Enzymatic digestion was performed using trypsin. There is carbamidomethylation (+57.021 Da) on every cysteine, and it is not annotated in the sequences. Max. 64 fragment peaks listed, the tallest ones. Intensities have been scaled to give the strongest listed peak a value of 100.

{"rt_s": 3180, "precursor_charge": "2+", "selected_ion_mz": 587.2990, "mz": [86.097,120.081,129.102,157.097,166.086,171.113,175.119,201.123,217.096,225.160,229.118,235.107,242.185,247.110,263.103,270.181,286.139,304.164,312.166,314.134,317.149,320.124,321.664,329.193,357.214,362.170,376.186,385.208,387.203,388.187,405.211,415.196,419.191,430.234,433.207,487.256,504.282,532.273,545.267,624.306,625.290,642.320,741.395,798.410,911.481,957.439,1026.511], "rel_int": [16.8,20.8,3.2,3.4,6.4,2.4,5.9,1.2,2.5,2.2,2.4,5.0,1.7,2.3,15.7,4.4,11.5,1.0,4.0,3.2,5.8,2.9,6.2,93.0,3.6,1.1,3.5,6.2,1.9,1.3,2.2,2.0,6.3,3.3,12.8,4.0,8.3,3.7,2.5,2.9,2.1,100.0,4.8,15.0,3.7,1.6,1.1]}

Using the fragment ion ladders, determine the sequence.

Precursor m/z 587.2990 at 2+ works out to 1172.583 Da neutral mass.

y ions read from the C-terminal end; the starting point is water plus a proton (19.018):
y1 175.119: +156.101 = R
y3 329.193: +154.074 = tentatively G + P, order unknown
y5 545.267: +216.074 = tentatively D + T, or E + S, order unknown
y6 642.320: +97.053 = P
y7 741.395: +99.075 = V
y8 798.410: +57.015 = G
y10 1026.511: +228.101 = tentatively D + L/I, or E + V, or M + P, or N + N, order unknown
MH+ minus the last y ion: 147.08 = F

b series from the N-terminal end, starting value H+ (1.007):
b2 263.103: +262.096 = tentatively D + F, or M + M, order unknown
b3 376.186: +113.083 = L/I
b4 433.207: +57.021 = G
b5 532.273: +99.066 = V

Joining the ladders at b 263.103 and y 1026.511: 115.02 = D

What the steps support is FDLGVP<216.074><154.074>R; they leave the rest open. I and L are not distinguished.

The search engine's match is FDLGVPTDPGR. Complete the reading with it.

216.074 = TD (calculated 216.075)
154.074 = PG (calculated 154.074)
Calculated mass 1172.583 Da; observed 1172.583 Da.

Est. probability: 99%
Labelled peaks:
  175.119 y1
  329.193 y3
  545.267 y5
  642.320 y6
  321.664 y6^2
  741.395 y7
  798.410 y8
  1026.511 y10
  263.103 b2
  376.186 b3
  433.207 b4
  532.273 b5
  312.166 y3-NH3
  624.306 y6-H2O
  625.290 y6-NH3
  415.196 b4-H2O
  235.107 a2
  405.211 a4
  504.282 a5
  129.102 internal GV-CO
  157.097 internal GV
  171.113 internal LG
  201.123 internal DL-CO
  229.118 internal DL
  270.181 internal LGV
  286.139 internal DLG
  314.134 internal PTD
  385.208 internal DLGV
  86.097 immonium L/I
  120.081 immonium F